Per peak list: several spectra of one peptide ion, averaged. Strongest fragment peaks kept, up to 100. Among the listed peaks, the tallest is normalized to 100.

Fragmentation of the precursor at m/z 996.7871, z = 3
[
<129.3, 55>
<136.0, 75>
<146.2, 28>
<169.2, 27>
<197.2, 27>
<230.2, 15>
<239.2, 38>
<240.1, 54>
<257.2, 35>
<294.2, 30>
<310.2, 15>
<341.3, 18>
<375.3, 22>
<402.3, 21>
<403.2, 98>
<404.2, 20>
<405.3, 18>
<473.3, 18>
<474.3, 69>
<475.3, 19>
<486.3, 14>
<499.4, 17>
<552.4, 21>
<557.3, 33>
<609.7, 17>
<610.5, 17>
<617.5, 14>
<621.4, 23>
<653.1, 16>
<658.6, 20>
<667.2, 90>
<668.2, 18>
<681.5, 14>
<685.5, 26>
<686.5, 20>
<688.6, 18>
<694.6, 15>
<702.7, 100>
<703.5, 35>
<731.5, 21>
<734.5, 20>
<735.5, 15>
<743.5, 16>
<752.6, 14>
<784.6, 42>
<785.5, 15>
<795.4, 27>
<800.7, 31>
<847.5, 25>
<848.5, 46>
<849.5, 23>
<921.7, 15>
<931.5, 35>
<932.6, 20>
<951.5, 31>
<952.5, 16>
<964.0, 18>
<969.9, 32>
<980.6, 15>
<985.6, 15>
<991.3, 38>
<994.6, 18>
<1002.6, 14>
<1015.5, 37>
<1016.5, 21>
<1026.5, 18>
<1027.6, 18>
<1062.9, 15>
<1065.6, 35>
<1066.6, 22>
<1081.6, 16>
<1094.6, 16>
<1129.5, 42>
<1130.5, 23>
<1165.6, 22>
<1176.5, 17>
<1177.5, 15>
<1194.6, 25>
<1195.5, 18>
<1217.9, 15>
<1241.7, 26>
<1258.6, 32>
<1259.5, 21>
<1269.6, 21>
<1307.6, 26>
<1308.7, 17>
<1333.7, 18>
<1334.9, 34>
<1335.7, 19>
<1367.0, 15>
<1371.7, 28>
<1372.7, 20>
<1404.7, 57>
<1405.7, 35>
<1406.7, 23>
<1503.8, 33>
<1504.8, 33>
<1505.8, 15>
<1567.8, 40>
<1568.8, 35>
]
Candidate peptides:
1) QQYAFNIFSHNAPVLENGYNEEEM(+15.99)K | 99%
Molecular formula: C132H190N34O44S
Calculated mass: 2987.3396 Da
Bond coverage: 12 of 24
Fragment matches: 294.2 = y2; 552.4 = y4; 681.5 = y5; 341.3 = y5^2; 795.4 = y6; 1015.5 = y8; 1129.5 = y9; 1258.6 = y10; 1371.7 = y11; 1567.8 = y13; 1062.9 = y18^2; 1176.5 = y20^2; 1367.0 = y23^2; 257.2 = b2; 239.2 = b2-H2O; 240.1 = b2-NH3; 402.3 = b3-H2O; 403.2 = b3-NH3; 473.3 = b4-H2O; 474.3 = b4-NH3; 734.5 = b6-H2O; 847.5 = b7-H2O; 848.5 = b7-NH3; 994.6 = b8-H2O; 1081.6 = b9-H2O; 1333.7 = b11-NH3; 921.7 = b16-H2O^2; 129.3 = y1-H2O or b2^2; 784.6 = y13^2 or y20^3; 136.0 = Y immonium; 404.2 = b3-NH3 M+1; 475.3 = b4-NH3 M+1; 849.5 = b7-NH3 M+1; 1016.5 = y8 M+1; 1130.5 = y9 M+1; 1259.5 = y10 M+1; 1372.7 = y11 M+1; 1568.8 = y13 M+1

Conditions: Sample organism: Zea mays. Dissociation method: HCD. The fragment scans are low resolution (about ±0.5 m/z).